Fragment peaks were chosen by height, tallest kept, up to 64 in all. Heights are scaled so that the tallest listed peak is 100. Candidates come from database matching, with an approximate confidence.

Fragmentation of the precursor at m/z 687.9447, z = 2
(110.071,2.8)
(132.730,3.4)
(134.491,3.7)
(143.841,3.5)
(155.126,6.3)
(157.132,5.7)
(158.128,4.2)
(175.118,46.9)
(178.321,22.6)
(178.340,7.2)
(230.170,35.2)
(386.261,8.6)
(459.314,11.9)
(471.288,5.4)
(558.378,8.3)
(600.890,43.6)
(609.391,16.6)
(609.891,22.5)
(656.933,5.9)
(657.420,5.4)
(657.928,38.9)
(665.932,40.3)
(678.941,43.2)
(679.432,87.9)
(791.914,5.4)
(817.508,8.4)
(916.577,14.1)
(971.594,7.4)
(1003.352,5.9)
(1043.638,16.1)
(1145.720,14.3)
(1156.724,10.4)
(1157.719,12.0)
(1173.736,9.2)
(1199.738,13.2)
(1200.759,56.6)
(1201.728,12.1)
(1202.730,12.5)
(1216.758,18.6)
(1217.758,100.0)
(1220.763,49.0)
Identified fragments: none
Sequence: none found

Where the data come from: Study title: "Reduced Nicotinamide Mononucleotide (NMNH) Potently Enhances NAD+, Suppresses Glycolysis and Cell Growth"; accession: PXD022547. Sample origin: Homo sapiens. The sample: material: cultured cells. Protein cleavage by trypsin. Fragmentation was carried out by HCD, with Orbitrap Fusion Lumos as the instrument.